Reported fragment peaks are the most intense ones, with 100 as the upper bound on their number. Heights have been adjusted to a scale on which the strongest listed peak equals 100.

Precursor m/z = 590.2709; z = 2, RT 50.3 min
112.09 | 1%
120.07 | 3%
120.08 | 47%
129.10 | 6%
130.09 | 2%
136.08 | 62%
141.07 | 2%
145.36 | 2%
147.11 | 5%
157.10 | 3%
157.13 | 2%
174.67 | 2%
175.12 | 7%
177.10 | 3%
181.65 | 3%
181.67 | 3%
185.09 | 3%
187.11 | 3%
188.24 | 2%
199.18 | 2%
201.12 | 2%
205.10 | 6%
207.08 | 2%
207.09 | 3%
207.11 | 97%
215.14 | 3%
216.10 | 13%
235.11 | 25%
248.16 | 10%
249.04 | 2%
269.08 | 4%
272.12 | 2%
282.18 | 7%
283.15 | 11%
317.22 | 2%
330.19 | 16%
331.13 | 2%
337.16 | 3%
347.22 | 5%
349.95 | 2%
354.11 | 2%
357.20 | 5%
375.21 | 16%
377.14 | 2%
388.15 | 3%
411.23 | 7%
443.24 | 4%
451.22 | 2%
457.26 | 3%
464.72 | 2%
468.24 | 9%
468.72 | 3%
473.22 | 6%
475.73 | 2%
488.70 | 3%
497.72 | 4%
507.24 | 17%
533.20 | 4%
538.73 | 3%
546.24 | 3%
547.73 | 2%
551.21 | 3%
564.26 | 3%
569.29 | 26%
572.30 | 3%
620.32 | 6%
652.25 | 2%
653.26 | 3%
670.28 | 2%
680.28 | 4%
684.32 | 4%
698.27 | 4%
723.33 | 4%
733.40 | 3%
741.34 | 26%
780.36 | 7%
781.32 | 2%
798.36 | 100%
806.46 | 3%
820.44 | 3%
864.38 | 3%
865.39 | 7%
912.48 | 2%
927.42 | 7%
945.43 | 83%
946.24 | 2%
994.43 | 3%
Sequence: AYFGGDTGYTK - 99%
Monoisotopic mass: 1178.5244 Da
Precursor error: +2.4 ppm
Share of listed intensity explained: 69%
Bonds covered: 9 of 10
Source protein: Uncharacterized protein Rv0906 (Rv0906, P9WKP3)
Protein positions: 255-265
Species: Mycobacterium tuberculosis
Matched peaks: y1 (147.11), y2 (248.16), y3 (411.23), y4 (468.24), y5 (569.29), y6 (684.32), y7 (741.34), y8 (798.36), y9 (945.43), y9^2 (473.22), b2 (235.11), y1-H2O (129.10), y1-NH3 (130.09), y4-NH3 (451.22), y7-H2O (723.33), y8-H2O (780.36), y9-H2O (927.42), y10-NH3^2 (546.24), a2 (207.11), int FG-CO (177.10), int FG (205.10), int GGDT (331.13), int FGGD (377.14), F immonium (120.08), Y immonium (136.08)

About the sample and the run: The sample is from Mycobacterium tuberculosis H37Rv. For digestion, trypsin was used. These spectra were measured on Orbitrap Eclipse.